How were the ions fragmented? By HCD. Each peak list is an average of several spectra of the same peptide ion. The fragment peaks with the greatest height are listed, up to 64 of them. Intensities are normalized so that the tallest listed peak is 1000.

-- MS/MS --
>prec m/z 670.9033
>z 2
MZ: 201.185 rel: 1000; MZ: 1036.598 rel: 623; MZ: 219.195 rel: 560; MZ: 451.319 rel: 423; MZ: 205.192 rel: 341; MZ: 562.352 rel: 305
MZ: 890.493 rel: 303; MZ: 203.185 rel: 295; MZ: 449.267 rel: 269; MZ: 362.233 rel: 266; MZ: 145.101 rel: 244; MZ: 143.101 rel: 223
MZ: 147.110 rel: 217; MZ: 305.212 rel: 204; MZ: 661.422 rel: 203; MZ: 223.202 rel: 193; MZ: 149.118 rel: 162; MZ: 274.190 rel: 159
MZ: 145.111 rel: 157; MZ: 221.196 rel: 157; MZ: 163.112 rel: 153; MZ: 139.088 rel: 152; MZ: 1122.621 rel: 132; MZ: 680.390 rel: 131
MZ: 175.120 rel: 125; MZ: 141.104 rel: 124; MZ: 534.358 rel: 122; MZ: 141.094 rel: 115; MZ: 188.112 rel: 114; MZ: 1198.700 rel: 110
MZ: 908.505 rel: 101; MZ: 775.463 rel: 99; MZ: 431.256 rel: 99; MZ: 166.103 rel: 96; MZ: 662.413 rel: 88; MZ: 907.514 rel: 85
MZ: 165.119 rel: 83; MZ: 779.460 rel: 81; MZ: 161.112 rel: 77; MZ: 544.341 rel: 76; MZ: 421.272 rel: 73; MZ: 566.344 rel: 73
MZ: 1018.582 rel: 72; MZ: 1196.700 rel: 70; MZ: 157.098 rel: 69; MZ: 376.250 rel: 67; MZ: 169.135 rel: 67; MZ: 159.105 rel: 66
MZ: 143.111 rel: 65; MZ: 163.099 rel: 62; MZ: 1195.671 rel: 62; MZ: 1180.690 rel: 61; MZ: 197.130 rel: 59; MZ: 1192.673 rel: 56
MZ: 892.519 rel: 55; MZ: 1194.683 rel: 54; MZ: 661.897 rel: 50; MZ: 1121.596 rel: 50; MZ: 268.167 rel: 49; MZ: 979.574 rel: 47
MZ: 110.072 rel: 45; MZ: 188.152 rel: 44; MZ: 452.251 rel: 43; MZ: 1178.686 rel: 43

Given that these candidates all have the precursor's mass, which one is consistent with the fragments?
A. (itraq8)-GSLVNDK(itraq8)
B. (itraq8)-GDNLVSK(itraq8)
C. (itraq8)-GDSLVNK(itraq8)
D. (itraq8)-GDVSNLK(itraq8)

The answer is (itraq8)-GSLVNDK(itraq8), option A.

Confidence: high
Ions assigned: 305.212 [cleaved tag], 362.233 [b1], 421.272 [a2], 431.256 [b2-18], 449.267 [b2], 451.319 [y1], 534.358 [a3], 544.341 [b3-18], 562.352 [b3], 566.344 [y2], 661.422 [b4], 661.897 [p-18(2+)], 680.390 [y3], 775.463 [b5], 779.460 [y4], 890.493 [b6], 979.574 [y6]